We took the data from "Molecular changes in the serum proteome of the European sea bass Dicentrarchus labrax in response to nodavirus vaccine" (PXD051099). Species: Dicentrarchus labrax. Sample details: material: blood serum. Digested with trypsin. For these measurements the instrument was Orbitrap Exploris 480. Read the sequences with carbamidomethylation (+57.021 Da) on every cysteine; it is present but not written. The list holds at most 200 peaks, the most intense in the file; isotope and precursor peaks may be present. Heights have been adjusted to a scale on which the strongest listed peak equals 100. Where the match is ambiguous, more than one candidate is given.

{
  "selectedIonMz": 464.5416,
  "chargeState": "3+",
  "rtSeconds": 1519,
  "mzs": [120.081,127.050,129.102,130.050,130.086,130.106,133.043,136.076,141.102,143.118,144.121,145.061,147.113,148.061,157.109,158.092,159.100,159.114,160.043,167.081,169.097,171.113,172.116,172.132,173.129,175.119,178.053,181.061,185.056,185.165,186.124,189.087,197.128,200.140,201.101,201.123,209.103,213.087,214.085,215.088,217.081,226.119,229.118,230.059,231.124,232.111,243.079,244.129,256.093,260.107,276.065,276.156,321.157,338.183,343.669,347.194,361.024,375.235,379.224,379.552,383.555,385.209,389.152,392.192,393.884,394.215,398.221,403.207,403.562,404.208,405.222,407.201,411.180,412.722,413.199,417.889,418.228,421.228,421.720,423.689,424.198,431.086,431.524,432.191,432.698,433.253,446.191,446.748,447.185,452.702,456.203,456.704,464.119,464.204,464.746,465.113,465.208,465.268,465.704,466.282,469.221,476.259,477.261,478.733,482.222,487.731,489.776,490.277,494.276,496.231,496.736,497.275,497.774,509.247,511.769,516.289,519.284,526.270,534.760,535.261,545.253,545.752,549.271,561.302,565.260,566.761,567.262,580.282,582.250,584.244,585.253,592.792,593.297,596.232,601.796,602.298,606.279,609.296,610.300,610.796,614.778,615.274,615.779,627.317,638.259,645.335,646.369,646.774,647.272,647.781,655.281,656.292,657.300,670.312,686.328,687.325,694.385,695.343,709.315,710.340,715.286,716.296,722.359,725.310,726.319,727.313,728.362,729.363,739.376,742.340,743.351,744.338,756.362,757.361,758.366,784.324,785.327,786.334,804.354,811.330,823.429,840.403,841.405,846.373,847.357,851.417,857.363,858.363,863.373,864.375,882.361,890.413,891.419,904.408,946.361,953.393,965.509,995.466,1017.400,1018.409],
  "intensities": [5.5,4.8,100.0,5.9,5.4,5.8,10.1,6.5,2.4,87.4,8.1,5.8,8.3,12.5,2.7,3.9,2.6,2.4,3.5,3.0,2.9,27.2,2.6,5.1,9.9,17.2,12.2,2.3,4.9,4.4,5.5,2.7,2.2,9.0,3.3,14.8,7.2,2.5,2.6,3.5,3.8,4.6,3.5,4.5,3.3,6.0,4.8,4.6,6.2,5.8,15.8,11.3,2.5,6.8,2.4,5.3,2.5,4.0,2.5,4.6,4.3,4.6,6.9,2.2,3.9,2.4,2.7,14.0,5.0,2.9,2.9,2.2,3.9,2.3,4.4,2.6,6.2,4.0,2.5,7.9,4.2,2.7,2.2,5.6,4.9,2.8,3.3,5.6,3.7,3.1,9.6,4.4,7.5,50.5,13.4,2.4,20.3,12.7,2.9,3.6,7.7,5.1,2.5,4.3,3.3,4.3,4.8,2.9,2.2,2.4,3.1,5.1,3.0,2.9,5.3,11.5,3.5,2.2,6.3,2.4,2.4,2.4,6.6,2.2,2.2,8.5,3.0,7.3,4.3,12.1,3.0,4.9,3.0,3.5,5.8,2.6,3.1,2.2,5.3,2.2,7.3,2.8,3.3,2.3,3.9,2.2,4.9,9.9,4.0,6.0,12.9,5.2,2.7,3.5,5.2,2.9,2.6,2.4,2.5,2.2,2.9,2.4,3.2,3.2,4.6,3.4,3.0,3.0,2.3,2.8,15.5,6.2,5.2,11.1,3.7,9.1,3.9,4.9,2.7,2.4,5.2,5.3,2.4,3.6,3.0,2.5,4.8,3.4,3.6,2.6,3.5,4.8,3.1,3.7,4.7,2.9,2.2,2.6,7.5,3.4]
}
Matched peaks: y1 (148.06); y2 (276.16); y7 (757.36); Imm-C(cam) (133.04); y11 2+ (646.77); y10 2+ (566.76); y11-CH4SO 2+ (614.78); y5 (549.27); y10-CH4SO 2+ (534.76); y4 (418.23); a2 (232.11); y1-H2O (130.05); b2 (260.11); y3 (347.19); y8-CH4SO (840.40); y6 (686.33); y11 2+ M+1 (647.27); y11-NH3 2+ (638.26); y7 M+1 (758.37); y8 (904.41); y11-CH4SO 2+ M+2 (615.78); y8 2+ (452.70); y10 2+ M+1 (567.26); y9 2+ (509.25); y6 M+1 (687.33); y11-CH4SO 2+ M+1 (615.27); y10-CH4SO 2+ M+1 (535.26); y6 2+ (343.67); y8-CH4SO M+1 (841.41)
Sequence: VCDLM(ox)AHMAAKE
Certainty: 90%
Modified residues: oxidation on M5; Elemental formula: C56H94N16O19S3; Mass error: -1.0 ppm; Explained intensity: 13%; Bonds covered: 11 of 11; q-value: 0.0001